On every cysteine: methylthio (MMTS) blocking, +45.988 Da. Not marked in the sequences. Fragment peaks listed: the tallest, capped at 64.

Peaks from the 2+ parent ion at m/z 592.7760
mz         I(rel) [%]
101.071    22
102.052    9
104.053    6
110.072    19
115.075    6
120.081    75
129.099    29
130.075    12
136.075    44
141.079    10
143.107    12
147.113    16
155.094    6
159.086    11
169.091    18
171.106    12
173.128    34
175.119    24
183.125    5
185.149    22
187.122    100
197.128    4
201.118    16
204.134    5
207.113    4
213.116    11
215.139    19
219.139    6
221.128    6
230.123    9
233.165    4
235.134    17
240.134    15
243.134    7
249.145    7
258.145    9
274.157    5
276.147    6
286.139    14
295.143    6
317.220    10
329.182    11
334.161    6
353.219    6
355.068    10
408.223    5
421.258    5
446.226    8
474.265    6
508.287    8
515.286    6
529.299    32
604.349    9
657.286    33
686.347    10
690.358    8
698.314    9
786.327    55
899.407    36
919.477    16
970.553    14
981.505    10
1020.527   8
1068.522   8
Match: EGVIECSFVR
Posterior probability: 0.99
Molecular formula: C50H81N13O16S2
Calculated mass: 1183.5366 Da
Mass error: +0.7 ppm
Precursor neutral mass: 1183.537 Da
Residues the ladder does not order: E1-V3, F8-V9
Fragment ions:
imm. F 120.081
y1 175.119
a3 258.145
b3 286.139
y3 421.258
y4 508.287
y5 657.286
y6 786.327
y7 899.407

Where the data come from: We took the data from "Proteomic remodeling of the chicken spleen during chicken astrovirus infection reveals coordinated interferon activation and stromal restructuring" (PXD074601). The sample was obtained from Gallus gallus. Experimental condition: strain: specific-pathogen-free White Leghorn; material: spleen; time: 4 days post-infection. enzyme=trypsin. Data were collected on Q Exactive.